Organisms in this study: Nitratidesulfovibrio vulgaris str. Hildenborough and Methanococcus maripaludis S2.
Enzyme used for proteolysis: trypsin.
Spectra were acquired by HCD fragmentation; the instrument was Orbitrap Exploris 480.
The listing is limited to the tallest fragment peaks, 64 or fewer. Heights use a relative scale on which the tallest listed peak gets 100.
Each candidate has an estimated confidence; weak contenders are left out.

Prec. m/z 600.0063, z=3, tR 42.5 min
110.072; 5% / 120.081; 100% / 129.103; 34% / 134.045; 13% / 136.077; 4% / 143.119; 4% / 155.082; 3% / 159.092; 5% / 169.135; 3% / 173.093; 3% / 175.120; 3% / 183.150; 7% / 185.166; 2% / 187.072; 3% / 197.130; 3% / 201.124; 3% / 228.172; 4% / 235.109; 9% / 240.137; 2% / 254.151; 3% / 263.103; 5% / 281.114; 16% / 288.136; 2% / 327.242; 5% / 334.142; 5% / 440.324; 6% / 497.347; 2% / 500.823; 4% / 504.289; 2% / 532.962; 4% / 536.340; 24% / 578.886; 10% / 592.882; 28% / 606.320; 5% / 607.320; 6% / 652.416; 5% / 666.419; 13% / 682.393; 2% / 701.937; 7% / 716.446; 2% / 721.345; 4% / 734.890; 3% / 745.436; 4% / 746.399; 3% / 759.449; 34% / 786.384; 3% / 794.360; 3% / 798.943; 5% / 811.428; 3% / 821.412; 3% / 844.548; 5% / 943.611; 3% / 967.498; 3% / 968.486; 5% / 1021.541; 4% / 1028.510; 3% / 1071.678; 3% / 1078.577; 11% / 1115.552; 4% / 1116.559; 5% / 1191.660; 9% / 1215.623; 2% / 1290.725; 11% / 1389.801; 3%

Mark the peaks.
y1 +D = 134.045, y2 +F = 281.114, b2 +KV = 228.172, b3 +V = 327.242, b4 +L = 440.324, b5 +G = 497.347, b8 +PLH = 844.548, b9 +V = 943.611, b10²⁺ +G = 500.823, b11 +A = 1071.678, b11²⁺ = 536.340, b12²⁺ +L = 592.882, b13²⁺ +F = 666.419, b14²⁺ +A = 701.937, b15²⁺ +D = 759.449, y2-H2O = 263.103, int GP = 155.082, int AD = 187.072, int FAD = 334.142, H immonium = 110.072, F immonium = 120.081

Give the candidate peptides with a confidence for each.
KVVLGPLHVGALFADFD [99%]

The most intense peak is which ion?
The ion at m/z 120.081 is F immonium, corresponding to the immonium ion of phenylalanine.

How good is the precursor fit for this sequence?
Against the calculated m/z of 600.0014, the error is +8.1 ppm.